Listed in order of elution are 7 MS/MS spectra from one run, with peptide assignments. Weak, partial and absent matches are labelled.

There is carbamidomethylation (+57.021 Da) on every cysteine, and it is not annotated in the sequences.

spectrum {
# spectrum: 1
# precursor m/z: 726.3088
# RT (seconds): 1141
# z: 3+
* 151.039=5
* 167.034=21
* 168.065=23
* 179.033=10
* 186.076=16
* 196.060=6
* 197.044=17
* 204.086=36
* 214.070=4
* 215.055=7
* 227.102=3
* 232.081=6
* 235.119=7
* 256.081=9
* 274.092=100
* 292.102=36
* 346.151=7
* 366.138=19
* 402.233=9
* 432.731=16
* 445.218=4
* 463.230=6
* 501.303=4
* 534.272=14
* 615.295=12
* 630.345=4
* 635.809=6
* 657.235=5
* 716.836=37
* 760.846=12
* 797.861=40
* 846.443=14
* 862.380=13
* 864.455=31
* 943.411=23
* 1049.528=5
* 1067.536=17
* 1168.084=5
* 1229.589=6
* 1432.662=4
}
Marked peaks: y4+ = 402.233 | y5+ +V = 501.303 | y6+ +E = 630.345 | b2+ +HP = 235.119 | b4+ +EV = 463.230 | b3-H2O+ = 346.151 | b4-H2O+ = 445.218 | HexNAc-2H2O = 168.065 | HexNAc-H2O = 186.076 | HexNAc = 204.086 | NeuAc-H2O = 274.092 | NeuAc = 292.102 | HexHexNAc = 366.138 | Y0++ = 432.731 | Y1++ = 534.272 | HexHexNAcNeuAc = 657.235 | Y0+ = 864.455 | Y1+ = 1067.536 | int(PE) = 227.102
Sequence: HPEVPS[Glycan:O-HexNAc2Hex2NeuAc2]AK
Chance of being right: 90%
Alternative assignments: none found
Error: -0.4 ppm
Matched intensity: 58%
Backbone bonds with an ion: 3 of 7

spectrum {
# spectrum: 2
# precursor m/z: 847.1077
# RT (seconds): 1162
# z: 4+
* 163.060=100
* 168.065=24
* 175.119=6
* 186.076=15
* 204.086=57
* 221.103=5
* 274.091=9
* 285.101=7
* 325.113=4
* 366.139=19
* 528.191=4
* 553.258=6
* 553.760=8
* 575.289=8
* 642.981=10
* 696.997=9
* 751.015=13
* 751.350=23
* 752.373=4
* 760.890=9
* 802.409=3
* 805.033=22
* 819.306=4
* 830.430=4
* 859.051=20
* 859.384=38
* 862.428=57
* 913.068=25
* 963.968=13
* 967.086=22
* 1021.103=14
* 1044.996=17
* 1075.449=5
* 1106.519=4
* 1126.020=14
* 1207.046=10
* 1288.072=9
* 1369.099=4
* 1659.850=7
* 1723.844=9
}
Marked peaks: no assignments
Sequence: none found

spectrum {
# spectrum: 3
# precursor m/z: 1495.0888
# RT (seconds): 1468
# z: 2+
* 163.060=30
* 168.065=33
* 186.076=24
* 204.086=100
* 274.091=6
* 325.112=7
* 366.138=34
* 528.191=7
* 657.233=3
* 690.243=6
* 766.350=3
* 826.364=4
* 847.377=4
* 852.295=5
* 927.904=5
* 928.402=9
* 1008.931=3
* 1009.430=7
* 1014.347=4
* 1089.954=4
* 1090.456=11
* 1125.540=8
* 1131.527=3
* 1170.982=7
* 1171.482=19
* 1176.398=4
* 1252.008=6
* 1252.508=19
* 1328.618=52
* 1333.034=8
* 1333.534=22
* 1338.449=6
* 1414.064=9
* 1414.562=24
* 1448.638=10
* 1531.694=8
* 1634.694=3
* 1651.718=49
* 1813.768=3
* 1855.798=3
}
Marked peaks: no assignments
Sequence: unassigned

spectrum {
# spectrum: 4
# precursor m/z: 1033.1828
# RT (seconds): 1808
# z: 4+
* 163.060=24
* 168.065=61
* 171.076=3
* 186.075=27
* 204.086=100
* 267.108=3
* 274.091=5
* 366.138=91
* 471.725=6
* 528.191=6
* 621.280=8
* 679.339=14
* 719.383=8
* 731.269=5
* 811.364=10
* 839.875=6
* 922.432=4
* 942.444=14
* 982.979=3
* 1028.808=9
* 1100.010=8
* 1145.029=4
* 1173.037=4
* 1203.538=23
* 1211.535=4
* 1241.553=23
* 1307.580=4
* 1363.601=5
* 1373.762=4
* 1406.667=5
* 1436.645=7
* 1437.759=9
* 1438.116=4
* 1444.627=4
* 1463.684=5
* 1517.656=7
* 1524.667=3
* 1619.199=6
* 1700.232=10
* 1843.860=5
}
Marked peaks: no assignments
Sequence: unknown

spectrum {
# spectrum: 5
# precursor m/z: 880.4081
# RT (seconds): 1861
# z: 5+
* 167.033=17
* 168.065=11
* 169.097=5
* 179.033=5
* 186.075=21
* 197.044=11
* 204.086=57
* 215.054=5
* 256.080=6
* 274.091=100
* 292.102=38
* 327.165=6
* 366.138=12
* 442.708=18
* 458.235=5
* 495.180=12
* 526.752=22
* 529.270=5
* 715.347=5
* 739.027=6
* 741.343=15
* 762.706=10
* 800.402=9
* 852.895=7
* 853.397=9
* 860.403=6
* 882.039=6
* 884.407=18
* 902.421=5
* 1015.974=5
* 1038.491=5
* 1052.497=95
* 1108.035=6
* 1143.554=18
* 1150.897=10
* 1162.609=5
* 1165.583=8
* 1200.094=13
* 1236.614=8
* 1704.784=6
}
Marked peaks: no assignments
Sequence: no confident match

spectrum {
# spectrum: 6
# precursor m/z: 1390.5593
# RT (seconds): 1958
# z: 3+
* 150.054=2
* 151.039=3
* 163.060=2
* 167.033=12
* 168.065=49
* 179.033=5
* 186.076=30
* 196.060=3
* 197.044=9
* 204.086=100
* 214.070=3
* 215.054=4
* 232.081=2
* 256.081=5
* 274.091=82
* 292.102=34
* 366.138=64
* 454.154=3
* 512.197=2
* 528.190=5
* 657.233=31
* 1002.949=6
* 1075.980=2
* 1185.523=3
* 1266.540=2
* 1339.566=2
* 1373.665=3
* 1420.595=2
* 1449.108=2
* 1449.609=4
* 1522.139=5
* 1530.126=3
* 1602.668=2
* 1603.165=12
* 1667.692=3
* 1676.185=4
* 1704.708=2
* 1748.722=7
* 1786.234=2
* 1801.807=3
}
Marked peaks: no assignments
Sequence: no reliable match

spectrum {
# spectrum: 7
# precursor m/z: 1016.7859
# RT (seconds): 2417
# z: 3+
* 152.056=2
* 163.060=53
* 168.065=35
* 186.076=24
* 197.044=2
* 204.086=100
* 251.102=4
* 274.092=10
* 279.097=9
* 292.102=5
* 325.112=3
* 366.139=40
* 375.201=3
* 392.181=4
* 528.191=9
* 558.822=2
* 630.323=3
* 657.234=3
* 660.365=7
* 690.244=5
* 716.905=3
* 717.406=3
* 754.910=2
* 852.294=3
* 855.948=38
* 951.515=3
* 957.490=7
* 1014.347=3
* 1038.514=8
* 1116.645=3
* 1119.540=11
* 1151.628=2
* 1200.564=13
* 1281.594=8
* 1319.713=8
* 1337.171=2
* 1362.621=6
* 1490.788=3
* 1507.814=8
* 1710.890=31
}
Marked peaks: no assignments
Sequence: unidentified

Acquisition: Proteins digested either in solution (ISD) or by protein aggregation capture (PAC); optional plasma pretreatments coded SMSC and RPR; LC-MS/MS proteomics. Enzyme: trypsin. Spectra were acquired by HCD fragmentation.